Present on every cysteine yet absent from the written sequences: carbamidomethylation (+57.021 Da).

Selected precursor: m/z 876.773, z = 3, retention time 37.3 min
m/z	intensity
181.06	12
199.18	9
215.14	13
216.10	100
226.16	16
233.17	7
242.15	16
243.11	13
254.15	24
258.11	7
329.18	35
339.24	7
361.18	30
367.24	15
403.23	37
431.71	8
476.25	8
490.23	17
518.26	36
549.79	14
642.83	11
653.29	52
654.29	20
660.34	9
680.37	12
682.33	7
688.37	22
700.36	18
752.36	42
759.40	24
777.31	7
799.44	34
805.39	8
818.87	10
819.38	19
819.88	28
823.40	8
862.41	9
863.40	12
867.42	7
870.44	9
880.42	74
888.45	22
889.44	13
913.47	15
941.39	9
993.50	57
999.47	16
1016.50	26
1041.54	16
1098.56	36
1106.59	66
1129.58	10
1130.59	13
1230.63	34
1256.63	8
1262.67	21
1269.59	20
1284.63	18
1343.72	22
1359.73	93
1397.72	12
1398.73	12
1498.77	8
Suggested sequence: SQIFTTYADNQPGVLIQVYEGER
Certainty: near certain, 99%
Calculated monoisotopic mass: 2627.2867 Da
Matched intensity: 52%
Bond coverage: 12 of 22
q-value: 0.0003
Assignments:
181.06	12	unknown
199.18	9	unknown
215.14	13	unknown
216.10	100	b2
226.16	16	unknown
233.17	7	unknown
242.15	16	int(QI)
243.11	13	int(NQ)
254.15	24	int(PGV)
258.11	7	unknown
329.18	35	b3
339.24	7	unknown
361.18	30	y3
367.24	15	int(PGVL)
403.23	37	unknown
431.71	8	y7-H2O++
476.25	8	b4
490.23	17	y4
518.26	36	unknown
549.79	14	unknown
642.83	11	unknown
653.29	52	y5
654.29	20	unknown
660.34	9	b6-H2O
680.37	12	y12++
682.33	7	unknown
688.37	22	unknown
700.36	18	unknown
752.36	42	y6
759.40	24	unknown
777.31	7	unknown
799.44	34	unknown
805.39	8	unknown
818.87	10	unknown
819.38	19	unknown
819.88	28	unknown
823.40	8	b7-H2O
862.41	9	y7-H2O
863.40	12	y7-NH3
867.42	7	unknown
870.44	9	unknown
880.42	74	y7
888.45	22	unknown
889.44	13	unknown
913.47	15	unknown
941.39	9	unknown
993.50	57	y8
999.47	16	unknown
1016.50	26	unknown
1041.54	16	unknown
1098.56	36	unknown
1106.59	66	y9
1129.58	10	unknown
1130.59	13	unknown
1230.63	34	unknown
1256.63	8	unknown
1262.67	21	y11
1269.59	20	b11
1284.63	18	unknown
1343.72	22	unknown
1359.73	93	y12
1397.72	12	unknown
1398.73	12	unknown
1498.77	8	unknown

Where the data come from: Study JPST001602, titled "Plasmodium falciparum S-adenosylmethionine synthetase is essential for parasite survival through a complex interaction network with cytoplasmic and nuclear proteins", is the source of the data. Sample conditions: organism: Plasmodium falciparum; strain: NF54; extract: streptavidin pull-down of biotinylated proteins; method: nanoLC-MS/MS Orbitrap Exploris 480 DDA positive mode. Digest: trypsin. Fragmented using HCD.